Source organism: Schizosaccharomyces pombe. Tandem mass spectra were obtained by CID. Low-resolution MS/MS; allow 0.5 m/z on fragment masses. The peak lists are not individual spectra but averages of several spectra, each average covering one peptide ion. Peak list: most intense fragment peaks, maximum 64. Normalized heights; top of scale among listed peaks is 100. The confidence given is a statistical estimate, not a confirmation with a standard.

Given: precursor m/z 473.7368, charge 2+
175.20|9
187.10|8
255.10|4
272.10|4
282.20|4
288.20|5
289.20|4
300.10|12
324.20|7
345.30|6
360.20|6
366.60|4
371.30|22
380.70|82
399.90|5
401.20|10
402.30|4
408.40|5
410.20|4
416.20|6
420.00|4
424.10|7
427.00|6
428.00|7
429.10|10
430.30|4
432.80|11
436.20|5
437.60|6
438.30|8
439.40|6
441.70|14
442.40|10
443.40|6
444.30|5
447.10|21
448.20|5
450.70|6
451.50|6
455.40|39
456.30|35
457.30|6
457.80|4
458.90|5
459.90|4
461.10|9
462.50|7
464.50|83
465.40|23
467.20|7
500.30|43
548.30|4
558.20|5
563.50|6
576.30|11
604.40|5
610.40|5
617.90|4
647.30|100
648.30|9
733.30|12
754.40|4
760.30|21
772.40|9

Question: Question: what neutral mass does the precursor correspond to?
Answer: By the relation M = (m/z − 1.00728) × 2, M is 945.459 Da.

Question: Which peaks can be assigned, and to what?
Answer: 175.20 = y1 | 371.30 = y3 | 500.30 = y4 | 647.30 = y5 | 760.30 = y6 | 380.70 = y6 2+ | 187.10 = b2 | 300.10 = b3 | 447.10 = b4 | 576.30 = b5 | 772.40 = b7 | 282.20 = b3-H2O | 558.20 = b5-H2O | 754.40 = b7-H2O | 272.10 = a3 | 548.30 = a5 | 464.50 = precursor-H2O 2+ | 448.20 = b4 isotope | 648.30 = y5 isotope

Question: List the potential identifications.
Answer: {"DAIM[Oxidation]EPVR": "99%"}

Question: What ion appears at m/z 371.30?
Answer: Ion y3 is the peak at m/z 371.30: the last 3 residues (PVR), charge 1+.